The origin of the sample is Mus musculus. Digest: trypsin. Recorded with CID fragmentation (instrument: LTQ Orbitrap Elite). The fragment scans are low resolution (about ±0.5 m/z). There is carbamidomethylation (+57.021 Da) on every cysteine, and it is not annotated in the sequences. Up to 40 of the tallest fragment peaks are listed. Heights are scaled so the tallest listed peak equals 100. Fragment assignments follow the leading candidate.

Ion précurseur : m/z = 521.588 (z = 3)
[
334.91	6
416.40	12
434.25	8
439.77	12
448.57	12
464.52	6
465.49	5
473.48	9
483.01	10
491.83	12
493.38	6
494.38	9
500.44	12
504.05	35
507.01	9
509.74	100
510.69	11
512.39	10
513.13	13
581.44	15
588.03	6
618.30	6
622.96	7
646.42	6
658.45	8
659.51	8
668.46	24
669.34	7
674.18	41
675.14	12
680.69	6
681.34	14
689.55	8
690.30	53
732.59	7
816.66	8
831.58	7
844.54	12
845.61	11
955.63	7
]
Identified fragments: 690.30 = y13++ | 668.46 = y6+ | 581.44 = y5+ | 416.40 = y7++ | 448.57 = b9++ | 491.83 = b10++ | 483.01 = b10-H2O++ | 494.38 = y4+ | 473.48 = y8++ | 732.59 = b8+ | 669.34 = y6+ isotope | 831.58 = y7+ | 618.30 = b7+ | 334.91 = y6++ | 646.42 = y12++
Proposed peptide: ALSSMGANYSSYLAK
Chance of being right: 99%
Also possible: none close
PTMs: none
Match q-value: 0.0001
Protein match: Troponin T, fast skeletal muscle (Tnnt3, Q9QZ47)
Species: Mus musculus
Stretches of unproven order: A1-L2, S4-A7, Y12-K15